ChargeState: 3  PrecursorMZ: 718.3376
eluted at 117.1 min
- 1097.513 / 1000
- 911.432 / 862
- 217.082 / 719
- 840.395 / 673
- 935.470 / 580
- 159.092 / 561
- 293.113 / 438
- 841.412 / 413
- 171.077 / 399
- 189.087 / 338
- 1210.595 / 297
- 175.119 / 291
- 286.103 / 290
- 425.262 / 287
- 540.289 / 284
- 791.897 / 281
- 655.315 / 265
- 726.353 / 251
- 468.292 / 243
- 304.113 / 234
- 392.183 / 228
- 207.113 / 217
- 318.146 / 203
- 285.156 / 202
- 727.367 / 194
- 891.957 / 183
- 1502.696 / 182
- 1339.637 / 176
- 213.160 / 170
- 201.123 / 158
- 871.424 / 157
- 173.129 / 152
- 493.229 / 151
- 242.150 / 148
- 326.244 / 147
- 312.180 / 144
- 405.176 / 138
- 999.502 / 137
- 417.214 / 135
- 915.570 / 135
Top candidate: TDSFTVYEIWANADDLHR
Assignment confidence: 99%
PTMs: none
Elemental formula: C96H137N25O32
Protein's organism: Nematostella vectensis
Observed mass: 2151.991 Da
Explained peaks:
159.092 imm. W
173.129 int(TV-28)
175.119 y_1
189.087 a_2
201.123 int(TV)
217.082 b_2
286.103 b_3-18
293.113 int(YE)
304.113 b_3
312.180 y_2
392.183 int(VYE)
425.262 y_3
493.229 int(TVYE)
540.289 y_4
655.315 y_5
726.353 y_6
840.395 y_7
911.432 y_8
1097.513 y_9
1210.595 y_10
1339.637 y_11
1502.696 y_12

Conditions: Species: Nematostella vectensis. Digestion enzyme: trypsin. Which instrument and fragmentation? Q Exactive and HCD.